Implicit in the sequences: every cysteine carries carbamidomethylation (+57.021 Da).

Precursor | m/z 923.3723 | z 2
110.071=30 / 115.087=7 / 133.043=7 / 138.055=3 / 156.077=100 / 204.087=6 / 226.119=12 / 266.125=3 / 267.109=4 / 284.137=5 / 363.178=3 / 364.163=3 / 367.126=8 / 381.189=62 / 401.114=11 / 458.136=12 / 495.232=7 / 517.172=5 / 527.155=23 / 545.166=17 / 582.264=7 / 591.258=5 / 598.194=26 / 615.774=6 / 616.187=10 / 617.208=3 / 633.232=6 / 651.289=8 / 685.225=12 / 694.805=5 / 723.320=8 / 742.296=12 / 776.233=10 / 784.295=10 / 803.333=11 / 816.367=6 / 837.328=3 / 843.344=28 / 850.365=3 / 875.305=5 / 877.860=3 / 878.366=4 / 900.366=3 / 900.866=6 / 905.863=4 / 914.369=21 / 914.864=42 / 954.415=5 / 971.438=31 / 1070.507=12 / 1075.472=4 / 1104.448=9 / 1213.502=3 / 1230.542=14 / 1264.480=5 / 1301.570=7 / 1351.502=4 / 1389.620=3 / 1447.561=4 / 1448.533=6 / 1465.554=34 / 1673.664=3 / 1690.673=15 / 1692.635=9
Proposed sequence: (-17.03)-QECGSACVKTCSNPQH
Certainty: almost certain
Theoretical neutral mass: 1844.7240 Da | Error: +3.3 ppm | Intensity explained: 84% | Bond coverage: 14 of 15 | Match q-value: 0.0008 | From protein: Mucin-6 (MUC6, Q6W4X9) | Protein positions: 309-324 | Organism: Homo sapiens | Neutral mass: 1844.730 Da
Annotated peaks: 156.077: y1+; 381.189: y3+; 914.864: prec-NH3++; 1465.554: b13+; 971.438: y8+; 110.071: H immonium; 843.344: y7+; 598.194: b6-H2O+; 527.155: b5-H2O+; 914.369: prec-H2O++; 545.166: b5+; 1690.673: b15+; 1230.542: y10+; 226.119: int PQ; 1070.507: y9+; 458.136: b4+; 742.296: y6+; 401.114: b3+; 803.333: y14++; 776.233: b7+; 1104.448: b10+; 651.289: y11++; 723.320: y13++; 582.264: y5+; 1301.570: y11+; 495.232: y4+; 133.043: C(cam) immonium; 615.774: y10++; 1448.533: b13-NH3+; 517.172: a5+; 875.305: b8+; 1264.480: b11+; 954.415: y8-NH3+; 694.805: y12++; 284.137: y2+; 267.109: y2-NH3+; 1351.502: b12+; 1213.502: y10-NH3+; 363.178: y3-H2O+; 837.328: b15-NH3++; 364.163: y3-NH3+; 266.125: y2-H2O+

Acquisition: The sample originates from Homo sapiens. The sample: genotype: wild type. A protease was not used on the sample before the peptides were measured. MS instrument: Orbitrap Exploris 480.